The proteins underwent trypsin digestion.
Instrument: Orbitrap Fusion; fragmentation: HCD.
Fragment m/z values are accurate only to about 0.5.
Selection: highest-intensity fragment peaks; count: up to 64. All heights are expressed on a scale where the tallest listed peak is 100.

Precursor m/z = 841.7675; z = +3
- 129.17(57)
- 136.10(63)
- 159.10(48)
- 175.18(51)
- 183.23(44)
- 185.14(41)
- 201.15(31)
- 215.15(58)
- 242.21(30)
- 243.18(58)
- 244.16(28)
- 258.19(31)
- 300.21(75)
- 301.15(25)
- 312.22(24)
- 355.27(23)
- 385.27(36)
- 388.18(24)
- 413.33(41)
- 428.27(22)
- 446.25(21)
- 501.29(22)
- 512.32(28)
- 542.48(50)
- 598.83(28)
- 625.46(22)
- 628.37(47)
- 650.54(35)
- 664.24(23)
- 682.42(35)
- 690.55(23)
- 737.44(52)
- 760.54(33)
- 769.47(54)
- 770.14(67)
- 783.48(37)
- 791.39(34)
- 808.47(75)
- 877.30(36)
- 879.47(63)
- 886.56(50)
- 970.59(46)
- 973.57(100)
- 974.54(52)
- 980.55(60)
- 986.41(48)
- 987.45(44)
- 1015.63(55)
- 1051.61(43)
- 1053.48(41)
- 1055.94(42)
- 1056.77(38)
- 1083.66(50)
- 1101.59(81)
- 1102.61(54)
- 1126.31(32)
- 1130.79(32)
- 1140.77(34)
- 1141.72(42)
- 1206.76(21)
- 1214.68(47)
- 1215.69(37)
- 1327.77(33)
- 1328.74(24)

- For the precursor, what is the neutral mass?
  Result 2522.281 Da; calc: (m/z − 1.00728) × 3.

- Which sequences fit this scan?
  LEGIENDSQPILLQSCTGLVTHR
ID confidence: 0.99
Other possibilities: none

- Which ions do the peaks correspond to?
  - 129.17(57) [?]
- 136.10(63) [?]
- 159.10(48) [?]
- 175.18(51) [y1+]
- 183.23(44) [?]
- 185.14(41) [?]
- 201.15(31) [?]
- 215.15(58) [a2+]
- 242.21(30) [?]
- 243.18(58) [b2+]
- 244.16(28) [?]
- 258.19(31) [?]
- 300.21(75) [b3+]
- 301.15(25) [?]
- 312.22(24) [y2+]
- 355.27(23) [?]
- 385.27(36) [?]
- 388.18(24) [?]
- 413.33(41) [b4+ or y3+]
- 428.27(22) [?]
- 446.25(21) [?]
- 501.29(22) [?]
- 512.32(28) [y4+]
- 542.48(50) [b5+ or b10++]
- 598.83(28) [b11++ or y11-H2O++]
- 625.46(22) [y5+]
- 628.37(47) [?]
- 650.54(35) [?]
- 664.24(23) [y12++]
- 682.42(35) [y6+]
- 690.55(23) [?]
- 737.44(52) [?]
- 760.54(33) [?]
- 769.47(54) [y14++]
- 770.14(67) [?]
- 783.48(37) [y7+]
- 791.39(34) [?]
- 808.47(75) [?]
- 877.30(36) [y16++]
- 879.47(63) [?]
- 886.56(50) [y8+]
- 970.59(46) [?]
- 973.57(100) [y9+]
- 974.54(52) [y9+ M+1]
- 980.55(60) [?]
- 986.41(48) [b9+]
- 987.45(44) [?]
- 1015.63(55) [?]
- 1051.61(43) [?]
- 1053.48(41) [?]
- 1055.94(42) [y19++ or b20++]
- 1056.77(38) [?]
- 1083.66(50) [?]
- 1101.59(81) [y10+]
- 1102.61(54) [y10+ M+1]
- 1126.31(32) [?]
- 1130.79(32) [?]
- 1140.77(34) [?]
- 1141.72(42) [?]
- 1206.76(21) [?]
- 1214.68(47) [y11+]
- 1215.69(37) [y11+ M+1]
- 1327.77(33) [y12+]
- 1328.74(24) [y12+ M+1]